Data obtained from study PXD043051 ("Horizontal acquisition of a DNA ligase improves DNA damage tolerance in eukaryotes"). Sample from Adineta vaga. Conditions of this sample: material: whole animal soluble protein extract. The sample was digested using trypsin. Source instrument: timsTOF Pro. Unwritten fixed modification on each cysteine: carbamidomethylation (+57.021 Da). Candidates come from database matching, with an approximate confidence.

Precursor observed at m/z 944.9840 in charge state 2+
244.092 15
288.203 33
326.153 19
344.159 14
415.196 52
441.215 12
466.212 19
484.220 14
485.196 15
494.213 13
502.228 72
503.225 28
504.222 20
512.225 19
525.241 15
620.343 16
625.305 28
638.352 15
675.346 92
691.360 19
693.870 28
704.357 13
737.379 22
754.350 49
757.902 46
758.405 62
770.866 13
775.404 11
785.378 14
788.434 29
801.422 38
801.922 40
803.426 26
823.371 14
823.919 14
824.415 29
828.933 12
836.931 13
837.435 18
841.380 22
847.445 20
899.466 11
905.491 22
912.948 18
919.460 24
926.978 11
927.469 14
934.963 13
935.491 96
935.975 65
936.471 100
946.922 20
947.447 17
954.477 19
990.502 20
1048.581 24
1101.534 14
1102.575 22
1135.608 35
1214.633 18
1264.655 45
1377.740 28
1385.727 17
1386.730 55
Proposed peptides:
  TWSHLESIFIGSQDIR [99%]
Mods: none
Chemical formula: C85H129N23O26
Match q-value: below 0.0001
Neutral mass: 1887.953 Da
Order not fixed by the main ion series: T1-W2, G11-D14, I15-R16
Assignments: QD internal = 244.092, y2 = 288.203, b4-H2O = 494.213, b4 = 512.225, b5 = 625.305, y6 = 675.346, b6 = 754.350, y13(2+) = 757.902, y13(2+) M+1 = 758.405, y7 = 788.434, y14(2+) = 801.422, y14(2+) M+1 = 801.922, b7-H2O = 823.371, b7 = 841.380, y8 = 935.491, prec-H2O(2+) = 935.975, prec-NH3(2+) = 936.471, b8 = 954.477, y9 = 1048.581, b9 = 1101.534, y10 = 1135.608, b10 = 1214.633, y11 = 1264.655, y12 = 1377.740